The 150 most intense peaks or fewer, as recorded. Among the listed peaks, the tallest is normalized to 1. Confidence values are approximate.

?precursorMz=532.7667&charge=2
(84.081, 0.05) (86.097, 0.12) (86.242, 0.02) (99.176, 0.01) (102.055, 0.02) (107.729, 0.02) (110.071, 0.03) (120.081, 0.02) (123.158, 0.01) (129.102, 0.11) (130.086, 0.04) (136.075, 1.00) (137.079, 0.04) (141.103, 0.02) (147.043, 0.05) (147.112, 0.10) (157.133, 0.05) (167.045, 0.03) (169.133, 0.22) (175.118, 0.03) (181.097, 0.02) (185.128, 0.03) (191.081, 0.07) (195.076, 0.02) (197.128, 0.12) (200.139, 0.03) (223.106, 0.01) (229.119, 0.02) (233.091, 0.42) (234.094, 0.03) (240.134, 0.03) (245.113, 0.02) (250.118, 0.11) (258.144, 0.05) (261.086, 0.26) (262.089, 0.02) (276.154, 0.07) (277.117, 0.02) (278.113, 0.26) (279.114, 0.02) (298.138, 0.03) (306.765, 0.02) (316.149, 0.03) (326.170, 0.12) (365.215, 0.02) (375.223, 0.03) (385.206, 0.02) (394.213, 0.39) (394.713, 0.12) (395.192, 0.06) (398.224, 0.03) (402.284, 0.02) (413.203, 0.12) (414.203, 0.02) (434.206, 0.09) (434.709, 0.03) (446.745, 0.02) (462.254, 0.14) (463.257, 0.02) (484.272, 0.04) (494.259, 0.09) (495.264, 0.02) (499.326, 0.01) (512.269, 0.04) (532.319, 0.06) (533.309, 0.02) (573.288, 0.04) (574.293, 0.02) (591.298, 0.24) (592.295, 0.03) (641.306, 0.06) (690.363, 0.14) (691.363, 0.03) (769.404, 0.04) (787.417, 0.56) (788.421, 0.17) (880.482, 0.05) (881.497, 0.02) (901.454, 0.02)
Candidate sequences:
1) YNPVESVEK, probability 99%
Modified residues: none
Elemental formula: C47H73N11O17
Mass error: +0.2 ppm
Matched intensity: 73%
Cleavages seen: 8 of 8
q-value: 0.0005
Observed mass: 1063.519 Da
Order not fixed by the main ion series: none
Fragment ions: immonium K-NH3 84.08; immonium E 102.06; y(1)-H2O 129.10; y(1)-NH3 130.09; immonium Y 136.08; immonium Y isotope 137.08; y(1) 147.11; int PV-CO 169.13; int PV 197.13; int VE 229.12; a(2) 250.12; y(2)-H2O 258.14; b(2)-NH3 261.09; b(2)-NH3 isotope 262.09; y(2) 276.15; b(2) 278.11; b(2) isotope 279.11; int VES-H2O 298.14; int VES 316.15; int PVE 326.17; y(3) 375.22; y(7)-H2O++ 385.21; y(7)++ 394.21; y(7)++ isotope 394.71; int PVES 413.20; int PVES isotope 414.20; y(4) 462.25; y(4) isotope 463.26; int PVESV 512.27; y(5)-H2O 573.29; y(5)-H2O isotope 574.29; y(5) 591.30; y(6) 690.36; y(6) isotope 691.36; y(7)-H2O 769.40; y(7) 787.42; y(7) isotope 788.42; y(8) 901.45

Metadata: Taxon: Aspergillus brasiliensis CBS 101740. Recorded for this sample: strain: CBS 101740; material: conidia; treatment: pulsed light; dose: 1.24 J/cm2. For digestion, trypsin was used. Acquisition instrument: Q Exactive HF.